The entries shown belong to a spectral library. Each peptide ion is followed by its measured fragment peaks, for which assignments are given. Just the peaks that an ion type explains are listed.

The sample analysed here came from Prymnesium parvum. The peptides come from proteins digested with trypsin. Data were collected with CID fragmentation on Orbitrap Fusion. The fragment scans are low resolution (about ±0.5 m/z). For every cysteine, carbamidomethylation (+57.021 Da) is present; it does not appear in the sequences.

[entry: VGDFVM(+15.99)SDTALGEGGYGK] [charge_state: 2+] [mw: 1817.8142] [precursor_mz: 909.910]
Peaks
391.15 ... 938 = a(4), 419.12 ... 1922 = b(4), 481.19 ... 4296 = y(5), 518.27 ... 1712 = b(5), 610.29 ... 1411 = y(6), 665.26 ... 1289 = b(6), 667.33 ... 9999 = y(7), 668.34 ... 1953 = y(7) isotope, 734.34 ... 677 = b(7)-H2O, 774.34 ... 773 = y(15)++
780.30 ... 3008 = y(8), 831.83 ... 796 = y(16)++, 851.33 ... 2573 = y(9), 867.35 ... 2010 = b(8), 900.96 ... 2859 = precursor-H2O++, 952.43 ... 2610 = y(10), 953.45 ... 944 = y(10) isotope, 968.44 ... 669 = b(9), 1021.39 ... 687 = b(10)-H2O, 1039.48 ... 1492 = b(10)
1050.54 ... 883 = y(11)-NH3, 1067.54 ... 1232 = y(11), 1068.38 ... 768 = y(11) isotope, 1134.58 ... 798 = b(11)-H2O, 1136.57 ... 716 = y(12)-H2O, 1152.48 ... 3491 = b(11), 1153.58 ... 1193 = b(11) isotope, 1154.49 ... 6816 = y(12), 1155.58 ... 2170 = y(12) isotope, 1301.56 ... 6533 = y(13)
1338.62 ... 2330 = b(13), 1339.60 ... 687 = b(13) isotope, 1400.58 ... 950 = y(14)
Probability correct: 99%

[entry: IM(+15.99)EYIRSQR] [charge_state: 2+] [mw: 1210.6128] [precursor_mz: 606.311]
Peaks
175.15 ... 1227 = y(1), 233.20 ... 6122 = a(2), 261.26 ... 5776 = b(2), 390.20 ... 3342 = y(3) or b(3), 476.24 ... 737 = y(7)++, 525.24 ... 563 = a(4), 546.33 ... 6616 = y(4), 547.28 ... 1102 = y(4) isotope, 553.27 ... 2822 = b(4), 597.26 ... 1571 = precursor-H2O++
638.36 ... 1255 = a(5), 659.41 ... 4284 = y(5), 660.39 ... 1639 = y(5) isotope, 666.45 ... 5063 = b(5), 667.38 ... 1434 = b(5) isotope, 822.41 ... 6713 = y(6) or b(6), 951.59 ... 9999 = y(7), 952.51 ... 5053 = y(7) isotope, 1037.58 ... 1915 = b(8), 1038.47 ... 986 = b(8) isotope
Probability correct: 99%

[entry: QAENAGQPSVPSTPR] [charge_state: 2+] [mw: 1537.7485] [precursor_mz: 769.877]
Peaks
272.32 ... 557 = y(2), 373.10 ... 277 = y(3), 496.26 ... 360 = b(5)-H2O, 497.43 ... 373 = b(5)-NH3, 557.33 ... 9999 = y(5), 670.38 ... 402 = y(13)++, 682.29 ... 2007 = b(7)-NH3, 683.37 ... 556 = b(7)-NH3 isotope, 699.39 ... 1811 = b(7), 700.45 ... 316 = b(7) isotope
761.38 ... 3462 = precursor-H2O++, 840.53 ... 4787 = y(8), 841.39 ... 1885 = y(8) isotope, 964.41 ... 495 = b(10)-H2O, 965.41 ... 1360 = b(10)-NH3, 966.43 ... 487 = b(10)-NH3 isotope, 968.72 ... 376 = y(9), 982.58 ... 4213 = b(10), 983.44 ... 1581 = b(10) isotope, 1025.56 ... 559 = y(10)
1096.54 ... 318 = y(11), 1364.69 ... 288 = b(14)
Probability correct: 99%

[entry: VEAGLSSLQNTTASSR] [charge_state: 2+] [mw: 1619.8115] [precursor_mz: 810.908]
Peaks
262.19 ... 2461 = y(2), 300.15 ... 1395 = b(3), 349.18 ... 7113 = y(3), 420.25 ... 4925 = y(4), 442.26 ... 1394 = a(5), 470.32 ... 4341 = b(5), 471.19 ... 1630 = b(5) isotope, 521.33 ... 6869 = y(5), 539.28 ... 2360 = b(6)-H2O, 622.32 ... 4348 = y(6)
627.37 ... 1373 = b(7)-NH3, 661.76 ... 1392 = y(13)++, 697.34 ... 9990 = y(14)++, 736.36 ... 7929 = y(7), 739.42 ... 3058 = b(8)-H2O, 757.46 ... 3557 = b(8), 802.34 ... 6141 = precursor-H2O++, 864.45 ... 9999 = y(8), 885.48 ... 2447 = b(9), 977.51 ... 2117 = y(9)
999.52 ... 1832 = b(10), 1000.46 ... 1400 = b(10) isotope, 1064.55 ... 4694 = y(10), 1151.66 ... 7462 = y(11), 1184.67 ... 1531 = b(12)-NH3
Probability correct: 99%

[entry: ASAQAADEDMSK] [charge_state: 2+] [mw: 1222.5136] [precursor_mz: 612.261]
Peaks
212.07 ... 1593 = b(3)-H2O, 230.07 ... 878 = b(3), 234.21 ... 878 = y(2), 340.12 ... 1209 = b(4)-H2O, 358.19 ... 2086 = b(4), 365.25 ... 2270 = y(3), 411.20 ... 1528 = b(5)-H2O, 429.21 ... 3913 = b(5), 480.16 ... 1793 = y(4), 482.33 ... 1291 = b(6)-H2O
488.75 ... 518 = y(9)-H2O++, 497.72 ... 1066 = y(9)++, 500.30 ... 2163 = b(6), 533.18 ... 3310 = y(10)++, 603.31 ... 5634 = precursor-H2O++, 724.32 ... 6152 = y(6), 725.28 ... 2158 = y(6) isotope, 744.36 ... 756 = b(8), 795.36 ... 9999 = y(7), 796.37 ... 3330 = y(7) isotope
859.35 ... 789 = b(9), 866.36 ... 7768 = y(8), 867.34 ... 3225 = y(8) isotope, 990.37 ... 710 = b(10), 994.42 ... 1521 = y(9), 995.32 ... 567 = y(9) isotope, 1065.46 ... 542 = y(10), 1077.36 ... 501 = b(11)
Probability correct: 99%